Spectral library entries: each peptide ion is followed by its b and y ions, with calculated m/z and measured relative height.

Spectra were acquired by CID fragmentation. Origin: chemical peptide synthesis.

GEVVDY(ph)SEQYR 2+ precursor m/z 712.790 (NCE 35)
286.14  20 [b3]
338.18  18 [y2]
385.21  17 [b4]
466.24  13 [y3]
500.24  7 [b5]
520.69  3 [y7^2]
570.22  52 [y8^2]
595.28  21 [y4]
619.76  37 [y9^2]
682.32  37 [y5]
684.28  13 [y10^2]
743.26  13 [b6]
830.30  4 [b7]
925.35  31 [y6]
959.34  6 [b8]
1040.37  100 [y7]
1087.40  15 [b9]
1139.44  56 [y8]
1238.51  1 [y9]
1250.46  12 [b10]

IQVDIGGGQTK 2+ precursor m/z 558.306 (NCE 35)
242.15  33 [b2]
248.16  1 [y2]
341.22  9 [b3]
433.24  3 [y4]
456.25  10 [b4]
490.26  7 [y5]
501.76  11 [y10^2]
547.28  25 [y6]
569.33  7 [b5]
626.35  4 [b6]
660.37  13 [y7]
683.37  3 [b7]
775.39  42 [y8]
868.45  3 [b9]
874.46  100 [y9]
969.50  3 [b10]
1002.52  2 [y10]

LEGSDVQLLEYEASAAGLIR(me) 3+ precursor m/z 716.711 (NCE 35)
243.13  7 [b2]
302.22  14 [y2]
351.22  2 [y7^2]
387.19  2 [b4]
415.30  12 [y3]
451.26  2 [y9^2]
472.32  100 [y4]
502.21  2 [b5]
532.79  5 [y10^2]
543.36  76 [y5]
597.31  8 [y11^2]
601.28  10 [b6]
614.40  18 [y6]
653.85  8 [y12^2]
701.43  34 [y7]
710.40  8 [y13^2]
729.34  9 [b7]
772.47  16 [y8]
774.43  7 [y14^2]
842.43  15 [b8]
881.47  1 [y16^2]
901.51  4 [y9]
924.99  9 [y17^2]
953.50  24 [y18^2]
955.51  22 [b9]
1018.02  4 [y19^2]
1064.57  3 [y10]
1084.55  18 [b10]
1193.62  1 [y11]
1247.62  3 [b11]
1447.70  3 [b13]

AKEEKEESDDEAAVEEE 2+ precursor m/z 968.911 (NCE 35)
329.18  2 [b3]
406.15  7 [y3]
458.22  6 [b4]
505.21  9 [y4]
576.25  8 [y5]
581.25  2 [b10^2]
586.32  9 [b5]
645.77  2 [b11^2]
647.29  9 [y6]
681.29  6 [b12^2]
715.36  9 [b6]
716.81  27 [b13^2]
740.30  1 [y13^2]
766.34  46 [b14^2]
776.33  12 [y7]
804.82  2 [y14^2]
830.86  75 [b15^2]
844.40  28 [b7]
869.34  2 [y15^2]
891.36  7 [y8]
895.38  100 [b16^2]
931.44  9 [b8]
933.39  3 [y16^2]
1006.38  1 [y9]
1046.46  35 [b9]
1093.42  6 [y10]
1161.49  41 [b10]
1222.46  4 [y11]
1290.53  32 [b11]
1351.50  4 [y12]
1361.57  41 [b12]
1432.61  57 [b13]
1479.60  6 [y13]
1531.68  77 [b14]
1608.64  5 [y14]
1660.72  10 [b15]
1737.68  5 [y15]

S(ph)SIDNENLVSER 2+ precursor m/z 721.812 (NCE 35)
304.16  6 [y2]
368.12  13 [b3]
391.19  100 [y3]
423.72  2 [y7^2]
483.15  3 [b4]
490.26  43 [y4]
594.80  16 [y10^2]
597.19  5 [b5]
603.35  21 [y5]
638.31  2 [y11^2]
717.39  4 [y6]
840.28  4 [b7]
846.43  15 [y7]
953.36  10 [b8]
960.47  13 [y8]
1052.43  11 [b9]
1075.50  42 [y9]
1139.46  1 [b10]
1268.50  2 [b11]

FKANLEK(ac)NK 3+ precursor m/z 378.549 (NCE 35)
147.11  3 [y1]
216.13  2 [y3^2]
231.13  3 [b4^2]
261.16  11 [y2]
276.17  7 [b2]
280.66  5 [y4^2]
287.67  10 [b5^2]
337.20  14 [y5^2]
352.19  42 [b6^2]
429.74  10 [y7^2]
431.26  100 [y3]
437.25  4 [b7^2]
461.25  14 [b4]
493.79  16 [y8^2]
494.27  5 [b8^2]
560.30  29 [y4]
574.33  15 [b5]
673.39  1 [y5]
703.38  1 [b6]